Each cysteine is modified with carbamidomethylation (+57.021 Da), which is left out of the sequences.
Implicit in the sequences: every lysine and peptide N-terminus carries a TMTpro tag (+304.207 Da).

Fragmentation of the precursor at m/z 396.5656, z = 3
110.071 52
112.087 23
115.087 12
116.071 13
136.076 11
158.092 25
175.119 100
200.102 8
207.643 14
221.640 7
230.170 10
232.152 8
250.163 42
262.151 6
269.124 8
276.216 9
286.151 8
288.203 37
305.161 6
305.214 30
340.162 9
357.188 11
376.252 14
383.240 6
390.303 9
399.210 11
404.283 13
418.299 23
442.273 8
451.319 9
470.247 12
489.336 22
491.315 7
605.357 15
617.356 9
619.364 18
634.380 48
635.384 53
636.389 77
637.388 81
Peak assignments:
mz,ion
110.071,immonium H
112.087,immonium R-NH3
158.092,y1-NH3+
175.119,y1+
262.151,y2+
305.214,intact tag
399.210,y3+
404.283,b1+
470.247,y4+
491.315,b2+
605.357,b3+
Candidate: VSNIAHSR
Estimated confidence: very high, 99%
PTMs: only the fixed ones
Elemental formula: C44[13C]7H87N15[15N]2O15
Monoisotopic mass: 1186.6743 Da
Mass error: +0.6 ppm
Matched intensity: 33%
Bond coverage: 7 of 7
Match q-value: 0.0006
Protein: PWWP domain-containing protein 2A (PWWP2A, Q96N64)
Residues the ladder does not order: none

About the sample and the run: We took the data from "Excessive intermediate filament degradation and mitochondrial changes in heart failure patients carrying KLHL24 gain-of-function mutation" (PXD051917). Sample source (organism): Homo sapiens. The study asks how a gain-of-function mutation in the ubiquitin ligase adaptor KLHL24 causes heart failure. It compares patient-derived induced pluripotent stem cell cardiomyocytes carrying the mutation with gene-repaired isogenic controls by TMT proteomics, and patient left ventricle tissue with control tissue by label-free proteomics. Proteolysis: trypsin. Spectra from Orbitrap Exploris 480, fragmentation method HCD.